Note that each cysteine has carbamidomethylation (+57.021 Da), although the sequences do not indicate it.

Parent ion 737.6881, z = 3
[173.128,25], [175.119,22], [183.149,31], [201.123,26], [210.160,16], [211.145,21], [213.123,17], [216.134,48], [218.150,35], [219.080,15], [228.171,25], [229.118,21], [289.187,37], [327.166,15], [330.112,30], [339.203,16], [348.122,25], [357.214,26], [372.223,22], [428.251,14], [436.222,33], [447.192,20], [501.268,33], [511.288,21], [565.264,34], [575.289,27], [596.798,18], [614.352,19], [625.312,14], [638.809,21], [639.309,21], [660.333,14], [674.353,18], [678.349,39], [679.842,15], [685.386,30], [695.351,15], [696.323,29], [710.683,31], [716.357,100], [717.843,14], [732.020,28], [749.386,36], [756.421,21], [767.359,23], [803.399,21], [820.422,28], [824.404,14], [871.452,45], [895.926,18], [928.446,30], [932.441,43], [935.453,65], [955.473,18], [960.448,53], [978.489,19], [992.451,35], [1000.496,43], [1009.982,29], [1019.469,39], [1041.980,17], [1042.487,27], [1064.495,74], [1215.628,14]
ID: KVEAM[Oxidation]VEESKEDAAIEM[Oxidation]AAK
Probability correct: 0.99
Modified residues: oxidation on M5 and oxidation on M17 | Theoretical neutral mass: 2210.0447 Da | Mass error: -1.0 ppm | Bonds covered: 18 of 19 | Protein's organism: Aliivibrio salmonicida | Neutral mass: 2210.042 Da
Peak labels:
218.150 y(2) +AK
289.187 y(3) +A
436.222 y(4) +M[Oxidation]
565.264 y(5) +E
678.349 y(6) +I
749.386 y(7) +A
820.422 y(8) +A
935.453 y(9) +D
1064.495 y(10) +E
596.798 y(11)²⁺ +K
992.451 y(18)²⁺
1041.980 y(19)²⁺ +V
228.171 b(2) +KV
357.214 b(3) +E
428.251 b(4) +A
575.289 b(5) +M[Oxidation]
674.353 b(6) +V
803.399 b(7) +E
932.441 b(8) +E
1019.469 b(9) +S
638.809 b(11)²⁺ +KE
696.323 b(12)²⁺ +D
767.359 b(14)²⁺ +AA
201.123 y(2)-NH3
372.223 y(4)-CH4SO
501.268 y(5)-CH4SO
614.352 y(6)-CH4SO
660.333 y(6)-H2O
685.386 y(7)-CH4SO
756.421 y(8)-CH4SO
871.452 y(9)-CH4SO
1000.496 y(10)-CH4SO
1215.628 y(12)-CH4SO
960.448 y(18)-CH4SO²⁺
1009.982 y(19)-CH4SO²⁺
210.160 b(2)-H2O
211.145 b(2)-NH3
339.203 b(3)-H2O
511.288 b(5)-CH4SO
955.473 b(9)-CH4SO
716.357 precursor-CH4SO³⁺
732.020 precursor-NH3³⁺
216.134 internal SK
219.080 internal AM[Oxidation]
229.118 internal VE
330.112 internal EAM[Oxidation]-H2O
348.122 internal EAM[Oxidation]
447.192 internal VEAM[Oxidation]
639.309 b(11)²⁺+i
1042.487 y(19)²⁺+i

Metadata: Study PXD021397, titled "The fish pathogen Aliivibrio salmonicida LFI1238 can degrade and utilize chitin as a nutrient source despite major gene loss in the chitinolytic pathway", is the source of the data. The sample derives from Aliivibrio salmonicida LFI1238. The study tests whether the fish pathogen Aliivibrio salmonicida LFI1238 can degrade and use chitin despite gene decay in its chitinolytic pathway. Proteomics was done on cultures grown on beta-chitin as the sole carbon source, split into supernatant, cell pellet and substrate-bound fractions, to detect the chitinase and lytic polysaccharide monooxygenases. Sample details: strain: LFI1238; medium: minimal medium with 1% beta-chitin as sole carbon source; time: mid-exponential phase. The enzyme used for digestion was trypsin. MS2 spectra: HCD, acquired on Q Exactive.